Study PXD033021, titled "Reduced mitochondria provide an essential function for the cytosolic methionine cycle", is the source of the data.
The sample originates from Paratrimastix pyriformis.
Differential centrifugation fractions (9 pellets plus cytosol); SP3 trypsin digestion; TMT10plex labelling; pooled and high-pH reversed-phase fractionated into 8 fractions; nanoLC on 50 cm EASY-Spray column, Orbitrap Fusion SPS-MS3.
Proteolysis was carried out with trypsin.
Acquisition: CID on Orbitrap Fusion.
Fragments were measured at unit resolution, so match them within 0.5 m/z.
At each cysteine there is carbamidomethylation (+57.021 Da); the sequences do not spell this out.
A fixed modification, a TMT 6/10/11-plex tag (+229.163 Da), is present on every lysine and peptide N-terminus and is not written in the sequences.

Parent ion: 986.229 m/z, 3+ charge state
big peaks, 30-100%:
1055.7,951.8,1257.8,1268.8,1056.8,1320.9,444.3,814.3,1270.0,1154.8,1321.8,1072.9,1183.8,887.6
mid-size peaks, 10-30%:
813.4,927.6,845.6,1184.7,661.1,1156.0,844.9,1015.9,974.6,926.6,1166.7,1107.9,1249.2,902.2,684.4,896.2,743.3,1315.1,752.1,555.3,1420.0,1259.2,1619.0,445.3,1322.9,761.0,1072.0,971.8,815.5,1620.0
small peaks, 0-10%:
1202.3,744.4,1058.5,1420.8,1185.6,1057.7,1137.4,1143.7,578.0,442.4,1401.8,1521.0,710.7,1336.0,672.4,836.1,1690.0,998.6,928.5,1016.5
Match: VIIEELEVNPATVHQGALAALDGVLR
Estimated probability: 99%
Elemental formula: C129[13C]4H223N34[15N]O40; Calculated monoisotopic mass: 2955.6596 Da; Share of listed intensity explained: 74%; Cleavages seen: 17 of 25; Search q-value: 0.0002; Protein match: Acyl-CoA synthetase (PAPYR_4350, A0ABQ8UNM6); Location: 237-262; Residues whose order the peaks leave open: I3-E4, E7-V8, P10-A11, Q15-G16, L21-D22, G23-R26
What each peak is: b2 442.4 | y4 444.3 | y4 isotope 445.3 | y13 2+ 661.1 | y6 672.4 | b4 684.4 | y14 2+ 710.7 | y7 743.3 | y15 2+ 761.0 | b5 813.4 | y8 814.3 | y8 isotope 815.5 | y17-H2O 2+ 836.1 | y17 2+ 844.9 | b14 2+ 887.6 | y18 2+ 902.2 | b6 926.6 | y9 927.6 | y9 isotope 928.5 | y19 2+ or b15 2+ 951.8 | y10 998.6 | b17 2+ 1015.9 | y20 2+ 1016.5 | y11 or b7 1055.7 | y21 2+ 1072.9 | b19 2+ 1107.9 | y22 2+ 1137.4 | b8 1154.8 | b8 isotope 1156.0 | y12-NH3 1166.7 | y12 1183.8 | y12 isotope 1184.7 | b9 1268.8 | b9 isotope 1270.0 | y25 2+ 1315.1 | y13 1320.9 | y13 isotope 1321.8 | y14 1420.0 | y14 isotope 1420.8 | y15 1521.0 | b13-H2O 1619.0 | b13-H2O isotope 1620.0